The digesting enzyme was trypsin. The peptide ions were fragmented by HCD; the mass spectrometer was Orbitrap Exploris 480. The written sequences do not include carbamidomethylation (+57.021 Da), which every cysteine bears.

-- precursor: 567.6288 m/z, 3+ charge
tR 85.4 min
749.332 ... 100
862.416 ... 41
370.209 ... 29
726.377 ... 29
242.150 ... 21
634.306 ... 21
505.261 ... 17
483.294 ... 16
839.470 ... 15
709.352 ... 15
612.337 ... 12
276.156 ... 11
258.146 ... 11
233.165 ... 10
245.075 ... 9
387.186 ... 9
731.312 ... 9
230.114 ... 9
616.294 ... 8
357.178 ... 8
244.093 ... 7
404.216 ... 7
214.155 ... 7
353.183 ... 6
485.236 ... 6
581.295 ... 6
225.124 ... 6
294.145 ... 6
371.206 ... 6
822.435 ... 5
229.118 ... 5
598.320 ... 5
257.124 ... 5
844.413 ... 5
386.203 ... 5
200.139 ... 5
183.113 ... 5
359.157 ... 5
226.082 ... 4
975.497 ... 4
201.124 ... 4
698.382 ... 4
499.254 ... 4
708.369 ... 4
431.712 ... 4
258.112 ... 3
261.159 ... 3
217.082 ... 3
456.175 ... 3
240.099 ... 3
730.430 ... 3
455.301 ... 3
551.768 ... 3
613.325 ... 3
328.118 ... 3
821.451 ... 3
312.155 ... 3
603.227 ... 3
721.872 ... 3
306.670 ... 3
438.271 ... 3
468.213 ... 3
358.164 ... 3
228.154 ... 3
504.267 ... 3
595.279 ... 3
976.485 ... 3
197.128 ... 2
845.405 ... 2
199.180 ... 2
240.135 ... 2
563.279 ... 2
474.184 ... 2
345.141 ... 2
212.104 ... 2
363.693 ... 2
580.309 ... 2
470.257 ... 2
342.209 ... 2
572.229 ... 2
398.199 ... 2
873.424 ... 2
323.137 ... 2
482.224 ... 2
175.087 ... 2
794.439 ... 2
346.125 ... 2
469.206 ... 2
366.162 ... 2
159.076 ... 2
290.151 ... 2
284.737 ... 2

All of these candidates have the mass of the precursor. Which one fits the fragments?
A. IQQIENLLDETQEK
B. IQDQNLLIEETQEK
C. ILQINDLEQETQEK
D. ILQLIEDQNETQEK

Choice A, IQQIENLLDETQEK.

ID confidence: high, 99%
Peak assignments: 276.156 y2, 404.216 y3, 505.261 y4, 634.306 y5, 749.332 y6, 862.416 y7, 431.712 y7^2, 975.497 y8, 242.150 b2, 370.209 b3, 483.294 b4, 612.337 b5, 726.377 b6, 839.470 b7, 258.146 y2-H2O, 386.203 y3-H2O, 387.186 y3-NH3, 616.294 y5-H2O, 366.162 y6-H2O^2, 844.413 y7-H2O, 225.124 b2-NH3, 353.183 b3-NH3, 708.369 b6-H2O, 709.352 b6-NH3, 821.451 b7-H2O, 822.435 b7-NH3, 214.155 a2, 455.301 a4, 698.382 a6, 201.124 int LD-CO, 212.104 int TQ-H2O, 217.082 int DE-CO, 226.082 int EN-H2O, 229.118 int LD, 230.114 int TQ, 244.093 int EN, 245.075 int DE, 257.124 int QQ, 328.118 int DET-H2O, 346.125 int DET, 357.178 int IEN, 358.164 int LDE, 359.157 int ETQ, 474.184 int DETQ, 485.236 int QIEN, 499.254 int QQIE